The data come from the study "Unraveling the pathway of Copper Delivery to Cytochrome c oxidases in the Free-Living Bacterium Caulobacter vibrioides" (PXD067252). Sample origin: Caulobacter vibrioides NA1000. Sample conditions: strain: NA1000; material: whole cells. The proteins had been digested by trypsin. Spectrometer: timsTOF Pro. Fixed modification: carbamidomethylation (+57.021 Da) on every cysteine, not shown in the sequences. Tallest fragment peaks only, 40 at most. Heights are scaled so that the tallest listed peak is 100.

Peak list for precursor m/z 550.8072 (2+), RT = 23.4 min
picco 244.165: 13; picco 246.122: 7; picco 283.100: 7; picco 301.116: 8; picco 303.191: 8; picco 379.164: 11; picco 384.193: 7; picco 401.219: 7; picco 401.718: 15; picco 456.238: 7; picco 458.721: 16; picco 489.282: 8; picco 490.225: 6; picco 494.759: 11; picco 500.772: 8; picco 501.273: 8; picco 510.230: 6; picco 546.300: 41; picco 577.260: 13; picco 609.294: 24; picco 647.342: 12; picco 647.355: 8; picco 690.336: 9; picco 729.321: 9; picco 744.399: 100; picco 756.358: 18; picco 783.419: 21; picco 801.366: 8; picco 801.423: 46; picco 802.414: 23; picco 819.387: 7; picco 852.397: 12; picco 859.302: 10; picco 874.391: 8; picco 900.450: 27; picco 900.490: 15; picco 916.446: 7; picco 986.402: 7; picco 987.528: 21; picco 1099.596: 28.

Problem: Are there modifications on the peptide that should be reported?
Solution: Negative.

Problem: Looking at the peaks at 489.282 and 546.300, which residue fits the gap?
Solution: A difference of 57.018 is observed; it matches glycine (G), residue mass 57.021.

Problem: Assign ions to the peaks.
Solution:
- y5, 489.282
- y6 +G, 546.300
- y7 +T, 647.342
- y8 +P, 744.399
- y9 +G, 801.423
- y9++, 401.219
- y10 +V, 900.490
- y11 +S, 987.528
- y9-H2O, 783.419

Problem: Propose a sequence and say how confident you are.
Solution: ISVGPTGGSAVR, probability 99%

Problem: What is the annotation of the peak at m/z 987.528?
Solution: mz=987.528; ion=y11; description=the last 11 residues (SVGPTGGSAVR), charge 1+